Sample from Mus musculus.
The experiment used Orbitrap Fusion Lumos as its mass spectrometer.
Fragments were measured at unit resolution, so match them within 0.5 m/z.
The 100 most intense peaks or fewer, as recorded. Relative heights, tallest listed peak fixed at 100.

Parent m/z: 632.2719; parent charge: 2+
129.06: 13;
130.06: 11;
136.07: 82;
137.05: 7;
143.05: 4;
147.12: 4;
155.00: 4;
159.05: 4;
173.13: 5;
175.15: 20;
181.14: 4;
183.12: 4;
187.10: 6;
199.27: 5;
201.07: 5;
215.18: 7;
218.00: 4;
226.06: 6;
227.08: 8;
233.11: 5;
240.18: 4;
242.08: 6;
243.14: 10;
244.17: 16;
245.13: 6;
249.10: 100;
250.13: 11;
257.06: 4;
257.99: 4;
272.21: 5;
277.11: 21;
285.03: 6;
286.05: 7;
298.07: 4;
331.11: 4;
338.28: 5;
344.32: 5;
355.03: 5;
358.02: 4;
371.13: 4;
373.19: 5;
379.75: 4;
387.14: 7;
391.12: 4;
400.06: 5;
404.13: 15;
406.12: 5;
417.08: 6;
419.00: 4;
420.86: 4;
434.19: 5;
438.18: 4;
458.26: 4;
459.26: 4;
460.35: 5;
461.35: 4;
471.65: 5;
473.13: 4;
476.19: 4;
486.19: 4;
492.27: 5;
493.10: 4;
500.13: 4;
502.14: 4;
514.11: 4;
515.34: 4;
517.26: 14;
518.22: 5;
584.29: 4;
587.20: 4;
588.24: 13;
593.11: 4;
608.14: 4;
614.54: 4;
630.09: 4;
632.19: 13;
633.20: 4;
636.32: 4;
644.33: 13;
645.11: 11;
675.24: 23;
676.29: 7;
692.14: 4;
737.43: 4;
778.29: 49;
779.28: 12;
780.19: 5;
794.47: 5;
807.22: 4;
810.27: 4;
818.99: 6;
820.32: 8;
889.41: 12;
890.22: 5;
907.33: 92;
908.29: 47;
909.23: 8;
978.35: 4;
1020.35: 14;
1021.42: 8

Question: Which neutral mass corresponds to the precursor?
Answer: 1262.529 Da. Working: subtract the proton mass 1.00728 from the m/z, then multiply by 2.

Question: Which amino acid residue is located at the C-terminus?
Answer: Arginine, written R.

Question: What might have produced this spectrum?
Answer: Y(ph)LECSALTQR [0.99]

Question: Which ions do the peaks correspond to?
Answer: y8 907.33; y7 778.29; y8 13C 908.29; y6 675.24; y1 175.15; y3 404.13; y9 1020.35; y4 517.26; y5 588.24; y7 13C 779.28; y8-H2O 889.41; y9 13C 1021.42; y3-NH3 387.14; y6 13C 676.29; y2-H2O 285.03; y4 13C 518.22

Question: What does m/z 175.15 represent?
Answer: For m/z 175.15, the assignment is y1: the last residue (R), charge 1+.

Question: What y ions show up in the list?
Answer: y1, y3, y4, y5, y6, y7, y8 and y9.